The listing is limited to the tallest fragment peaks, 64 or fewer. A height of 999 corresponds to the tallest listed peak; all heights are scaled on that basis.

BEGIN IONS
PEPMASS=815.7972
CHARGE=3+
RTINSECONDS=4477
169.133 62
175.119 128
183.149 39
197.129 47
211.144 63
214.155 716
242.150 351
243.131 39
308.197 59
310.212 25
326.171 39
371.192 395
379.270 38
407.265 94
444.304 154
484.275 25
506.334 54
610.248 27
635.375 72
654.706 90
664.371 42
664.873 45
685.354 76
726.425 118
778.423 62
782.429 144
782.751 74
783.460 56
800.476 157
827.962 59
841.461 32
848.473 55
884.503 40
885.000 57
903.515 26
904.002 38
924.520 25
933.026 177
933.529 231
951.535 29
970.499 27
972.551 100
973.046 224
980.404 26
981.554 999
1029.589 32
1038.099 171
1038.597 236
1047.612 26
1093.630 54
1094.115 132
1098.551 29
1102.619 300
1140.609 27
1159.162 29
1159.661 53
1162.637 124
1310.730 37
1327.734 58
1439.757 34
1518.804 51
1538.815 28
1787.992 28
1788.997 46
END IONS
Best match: (+57.02)-ALELPPLVVEGIELDQLDLRR (fairly confident)
PTMs: carbamidomethylation on the N-terminus
Formula: C109H185N29O34
Theoretical neutral mass: 2444.3639 Da
Error: +2.4 ppm
Intensity explained: 77%
Bonds covered: 12 of 20
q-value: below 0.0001
Taxon: Homo sapiens
Neutral mass: 2444.370 Da
Peak assignments:
y1	175.12
int LP-CO	183.15
int LP	211.14
a2	214.16
b2	242.15
int LPP	308.20
int PLV	310.21
b3	371.19
int PPLV	407.27
y3	444.30
b4	484.28
int PPLVV	506.33
int PPLVVE	635.38
y11^2	664.37
y11^2 iso1	664.87
y13^2	778.42
y6	800.48
y14^2	827.96
y15^2	884.50
y15^2 iso1	885.00
y16-NH3^2	924.52
y16^2	933.03
y16^2 iso1	933.53
y17-H2O^2	972.55
y17-NH3^2	973.05
y17^2	981.55
y18-NH3^2	1029.59
y18^2	1038.10
y18^2 iso1	1038.60
y19^2	1102.62
y9-NH3	1140.61
y20^2	1159.16
y20^2 iso1	1159.66
y11	1327.73
y12-NH3	1439.76
y13-NH3	1538.82

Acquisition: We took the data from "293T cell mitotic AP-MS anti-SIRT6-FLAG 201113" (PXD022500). organism=Homo sapiens. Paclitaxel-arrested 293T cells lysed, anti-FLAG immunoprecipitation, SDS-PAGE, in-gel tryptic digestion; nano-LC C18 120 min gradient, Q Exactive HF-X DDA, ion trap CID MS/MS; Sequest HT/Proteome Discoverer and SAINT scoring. Recorded for this sample: strain: HEK293T; material: cells; treatment: paclitaxel (mitotic arrest); time: mitosis; medium: DMEM with 10% fetal bovine serum; extract: anti-FLAG immunoprecipitation, in-gel digest. Enzymatic digestion was performed using trypsin. Peptide fragmentation: HCD.